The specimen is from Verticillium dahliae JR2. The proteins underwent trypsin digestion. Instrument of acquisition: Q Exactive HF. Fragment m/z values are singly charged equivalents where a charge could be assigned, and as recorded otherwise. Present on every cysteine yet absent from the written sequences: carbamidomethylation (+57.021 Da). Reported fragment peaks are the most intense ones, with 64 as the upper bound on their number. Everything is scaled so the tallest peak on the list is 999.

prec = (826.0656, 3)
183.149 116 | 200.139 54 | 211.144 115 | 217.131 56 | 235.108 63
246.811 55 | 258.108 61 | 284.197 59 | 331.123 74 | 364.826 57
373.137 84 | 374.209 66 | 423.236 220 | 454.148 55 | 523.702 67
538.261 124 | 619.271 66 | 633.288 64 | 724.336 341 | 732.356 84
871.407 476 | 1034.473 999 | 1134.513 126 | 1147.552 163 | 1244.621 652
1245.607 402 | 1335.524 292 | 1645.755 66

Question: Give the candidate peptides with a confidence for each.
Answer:
1) VDGEAFIVTNDAPIYFWDFTR | near certain

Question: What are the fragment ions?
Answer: 183.149 [int PI-CO]; 211.144 [int PI]; 258.108 [int GEA]; 331.123 [int TND]; 373.137 [int DGEA]; 374.209 [int PIY]; 423.236 [y3]; 538.261 [y4]; 619.271 [b6]; 724.336 [y5]; 732.356 [b7]; 871.407 [y6]; 1034.473 [y7]; 1147.552 [y8]; 1244.621 [y9]; 1645.755 [y13]

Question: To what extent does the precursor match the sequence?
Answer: Since the calculated m/z is 826.0655, the error works out to +0.1 ppm.

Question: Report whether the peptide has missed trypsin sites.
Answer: None.